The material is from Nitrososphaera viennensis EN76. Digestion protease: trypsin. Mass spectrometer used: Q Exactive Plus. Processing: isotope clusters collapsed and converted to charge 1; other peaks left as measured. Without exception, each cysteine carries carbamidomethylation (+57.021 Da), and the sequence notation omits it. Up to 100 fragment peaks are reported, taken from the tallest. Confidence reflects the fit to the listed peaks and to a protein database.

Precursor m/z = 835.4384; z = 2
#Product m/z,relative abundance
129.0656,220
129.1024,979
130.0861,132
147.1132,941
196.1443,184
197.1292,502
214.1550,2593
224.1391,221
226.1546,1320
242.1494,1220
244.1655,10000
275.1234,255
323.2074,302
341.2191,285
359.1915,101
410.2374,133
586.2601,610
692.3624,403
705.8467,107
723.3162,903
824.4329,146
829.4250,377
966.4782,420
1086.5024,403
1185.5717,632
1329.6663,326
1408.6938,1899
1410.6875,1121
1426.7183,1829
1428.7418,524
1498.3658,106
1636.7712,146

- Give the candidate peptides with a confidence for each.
  QIVSYIHHSFVDPK
Probability correct: 99%

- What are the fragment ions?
  244.1655 y2 | 214.1550 a2 | 1408.6938 b12-18 | 1426.7183 b12 | 226.1546 y2-18 | 242.1494 b2 | 129.1024 y1-18 | 147.1132 y1 | 1428.7418 y12 | 966.4782 y8 | 692.3624 y6 | 829.4250 y7 | 1329.6663 y11 | 323.2074 b3-18 | 341.2191 b3 | 275.1234 internal HH | 224.1391 b2-18 | 824.4329 b7-17 | 410.2374 b4-18 | 130.0861 y1-17 | 359.1915 y3